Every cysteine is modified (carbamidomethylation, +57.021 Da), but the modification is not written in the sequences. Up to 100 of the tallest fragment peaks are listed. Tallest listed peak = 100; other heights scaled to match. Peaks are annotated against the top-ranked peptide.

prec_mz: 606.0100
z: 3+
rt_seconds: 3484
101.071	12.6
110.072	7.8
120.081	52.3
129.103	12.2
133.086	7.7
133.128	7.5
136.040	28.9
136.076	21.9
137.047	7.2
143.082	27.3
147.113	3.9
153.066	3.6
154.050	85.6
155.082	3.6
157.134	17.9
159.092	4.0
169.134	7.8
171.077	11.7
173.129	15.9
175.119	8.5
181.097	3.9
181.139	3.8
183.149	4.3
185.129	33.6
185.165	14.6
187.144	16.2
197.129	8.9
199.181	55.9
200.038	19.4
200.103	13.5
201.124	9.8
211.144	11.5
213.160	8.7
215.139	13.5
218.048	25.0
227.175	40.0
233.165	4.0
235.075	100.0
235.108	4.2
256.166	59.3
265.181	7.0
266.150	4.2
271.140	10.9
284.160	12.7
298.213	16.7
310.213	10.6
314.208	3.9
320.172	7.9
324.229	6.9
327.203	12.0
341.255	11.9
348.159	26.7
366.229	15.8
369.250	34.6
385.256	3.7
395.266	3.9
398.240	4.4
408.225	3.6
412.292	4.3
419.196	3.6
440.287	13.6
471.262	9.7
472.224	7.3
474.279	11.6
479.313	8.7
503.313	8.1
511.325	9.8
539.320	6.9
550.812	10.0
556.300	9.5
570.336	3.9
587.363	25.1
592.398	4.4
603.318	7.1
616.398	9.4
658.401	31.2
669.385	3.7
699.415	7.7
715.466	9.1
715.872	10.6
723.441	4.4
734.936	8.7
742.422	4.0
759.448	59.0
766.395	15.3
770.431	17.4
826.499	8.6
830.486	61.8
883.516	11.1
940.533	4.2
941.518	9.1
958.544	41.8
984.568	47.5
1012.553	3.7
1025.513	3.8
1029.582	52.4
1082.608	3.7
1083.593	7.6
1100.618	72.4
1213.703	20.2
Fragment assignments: 235.075 is b2, 1100.618 is y11, 830.486 is y8, 256.166 is int LAA, 759.448 is y7, 1029.582 is y10, 958.544 is y9, 369.250 is int LAAL, 658.401 is y6, 348.159 is b3, 587.363 is y5, 1213.703 is y12, 298.213 is int ALI, 284.160 is b3-64, 101.071 is imm Q, 129.103 is y1-18, 171.077 is b2-64, 474.279 is y4, 271.140 is int AAQ, 550.812 is y11^2, 471.262 is y9-17^2, 941.518 is y9-17, 734.936 is y15^2, 699.415 is y14^2, 1083.593 is y11-17, 472.224 is b5-18, 603.318 is b6, 539.320 is b6-64, 723.441 is b8-64, 940.533 is y9-18, 742.422 is y7-17, 147.113 is y1, 570.336 is y5-17, 1012.553 is y10-17, 1082.608 is y11-18, 419.196 is b4
Candidates, best first:
1) SM(+15.99)LAALIAAQATALNRGK [99%]
Calculated monoisotopic mass: 1815.0037 Da | Matched intensity: 47% | Backbone bonds with an ion: 13 of 17 | Source protein: Ribonucleoprotein PTB-binding 1 (RAVER1, Q8IY67) | Taxon: Homo sapiens | Measured neutral mass: 1815.008 Da

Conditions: Organism: Homo sapiens. Conditions of this sample: material: T lymphocyte nuclei; silac mix: resting vs IL-2 stimulated 5 min. The peptides come from proteins digested with trypsin. Fragmentation mode: HCD.